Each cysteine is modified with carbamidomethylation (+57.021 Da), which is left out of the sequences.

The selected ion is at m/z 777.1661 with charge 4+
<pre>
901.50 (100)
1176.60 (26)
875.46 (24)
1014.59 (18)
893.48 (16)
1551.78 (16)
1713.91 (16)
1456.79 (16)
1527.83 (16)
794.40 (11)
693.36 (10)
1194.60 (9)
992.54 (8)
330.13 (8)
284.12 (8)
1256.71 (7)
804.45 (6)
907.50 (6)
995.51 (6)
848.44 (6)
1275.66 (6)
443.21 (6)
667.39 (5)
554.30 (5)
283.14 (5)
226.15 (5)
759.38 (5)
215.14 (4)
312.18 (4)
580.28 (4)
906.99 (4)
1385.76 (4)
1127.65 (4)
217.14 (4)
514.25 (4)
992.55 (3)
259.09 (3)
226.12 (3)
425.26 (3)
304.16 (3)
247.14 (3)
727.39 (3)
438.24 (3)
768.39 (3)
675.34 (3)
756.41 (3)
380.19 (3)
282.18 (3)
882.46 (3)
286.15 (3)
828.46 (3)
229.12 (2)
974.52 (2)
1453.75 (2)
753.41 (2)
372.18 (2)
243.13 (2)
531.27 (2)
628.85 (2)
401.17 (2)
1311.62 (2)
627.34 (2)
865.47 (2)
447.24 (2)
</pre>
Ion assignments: [(312.18, "y_2 +HR"), (425.26, "y_3 +I"), (554.30, "y_4 +E"), (667.39, "y_5 +L"), (804.45, "y_6 +H"), (901.50, "y_7 +P"), (1014.59, "y_8 +L"), (1127.65, "y_9 +L"), (1256.71, "y_10 +E"), (628.85, "y_10++"), (1385.76, "y_11 +E"), (1456.79, "y_12 +A"), (1527.83, "y_13 +A"), (1713.91, "y_14 +W"), (906.99, "y_15++ +V"), (243.13, "b_2 +EL"), (380.19, "b_3 +H"), (226.12, "b_4++ +A"), (580.28, "b_5 +E"), (693.36, "b_6 +L"), (794.40, "b_7 +T"), (893.48, "b_8 +V"), (447.24, "b_8++"), (992.54, "b_9 +V"), (1194.60, "b_11 +DS"), (848.44, "y_14-H2O++"), (675.34, "b_6-H2O"), (875.46, "b_8-H2O"), (438.24, "b_8-H2O++"), (974.52, "b_9-H2O"), (1176.60, "b_11-H2O"), (1275.66, "b_12-H2O"), (215.14, "a_2"), (259.09, "internal EE"), (286.15, "internal VW"), (330.13, "internal AEE"), (401.17, "internal AAEE"), (443.21, "internal AEEL"), (727.39, "internal PHLEIH")]
Best match: ELHAELTVVDSVVWAAEELLPHLEIHR
Estimated probability: 99%
Modifications: none
Molecular formula: C141H221N37O42
Precursor error: +1.9 ppm
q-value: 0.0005
From protein: D-lactate dehydrogenase (cytochrome) (SRIMR7_04535, A0ABY3YUR1)
Residues: 849-875
Species: Streptomyces rimosus
Precursor neutral mass: 3104.635 Da
Residues the ladder does not order: E1-L2, D10-S11, H26-R27

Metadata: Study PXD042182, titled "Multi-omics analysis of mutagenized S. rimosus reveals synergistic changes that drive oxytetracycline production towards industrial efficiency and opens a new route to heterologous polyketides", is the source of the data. The sample is from Streptomyces rimosus subsp. rimosus. The sample: material: cells. Enzymatic digestion was performed using trypsin. Note that the instrument was Q Exactive HF. The software merged each recognised isotope cluster into one peak at charge 1.